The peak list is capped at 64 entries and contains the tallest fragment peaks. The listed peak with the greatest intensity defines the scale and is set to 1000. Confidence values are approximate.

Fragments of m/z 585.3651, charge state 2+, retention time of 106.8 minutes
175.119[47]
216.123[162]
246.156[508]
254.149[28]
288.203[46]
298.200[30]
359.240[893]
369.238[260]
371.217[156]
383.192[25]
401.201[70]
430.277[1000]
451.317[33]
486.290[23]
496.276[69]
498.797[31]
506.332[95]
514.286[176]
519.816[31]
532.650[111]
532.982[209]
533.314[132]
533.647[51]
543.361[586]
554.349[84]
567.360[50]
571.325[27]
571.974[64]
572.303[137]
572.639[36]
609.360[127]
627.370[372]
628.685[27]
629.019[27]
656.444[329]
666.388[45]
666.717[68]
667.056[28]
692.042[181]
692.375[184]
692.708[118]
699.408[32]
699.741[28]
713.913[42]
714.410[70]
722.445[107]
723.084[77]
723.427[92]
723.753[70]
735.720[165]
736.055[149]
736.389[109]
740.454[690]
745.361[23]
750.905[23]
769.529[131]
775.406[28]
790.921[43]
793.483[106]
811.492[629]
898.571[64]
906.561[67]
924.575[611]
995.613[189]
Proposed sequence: GTLELLLALAR
Chance of being right: 99%
Alternative assignments: nothing close
Elemental formula: C53H96N14O15 | Matched intensity: 68% | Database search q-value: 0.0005 | Stretches of unproven order: G1-T2
Explained peaks: y1 = 175.119 | y2 = 246.156 | b3-H2O = 254.149 | y3 = 359.240 | b4-H2O = 383.192 | b4 = 401.201 | y4 = 430.277 | a5 = 486.290 | b5-H2O = 496.276 | y9^2 = 506.332 | b5 = 514.286 | y5 = 543.361 | b6-H2O = 609.360 | b6 = 627.370 | y6 = 656.444 | b7-H2O = 722.445 | b7 = 740.454 | y7 = 769.529 | b8-H2O = 793.483 | b8 = 811.492 | y8 = 898.571 | b9-H2O = 906.561 | b9 = 924.575 | b10 = 995.613

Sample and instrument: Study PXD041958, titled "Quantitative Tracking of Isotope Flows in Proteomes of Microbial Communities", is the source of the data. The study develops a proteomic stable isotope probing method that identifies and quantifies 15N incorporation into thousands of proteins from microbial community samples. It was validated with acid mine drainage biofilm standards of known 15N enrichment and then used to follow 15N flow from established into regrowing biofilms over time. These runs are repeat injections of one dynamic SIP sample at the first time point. Recorded for this sample: organism: acid mine drainage microbial community; material: biofilm; time: time point 0; setting: laboratory bioreactor, 40 °C, aerobic. Digestion was done with trypsin. MS2 spectra: CID, acquired on LTQ Orbitrap Velos.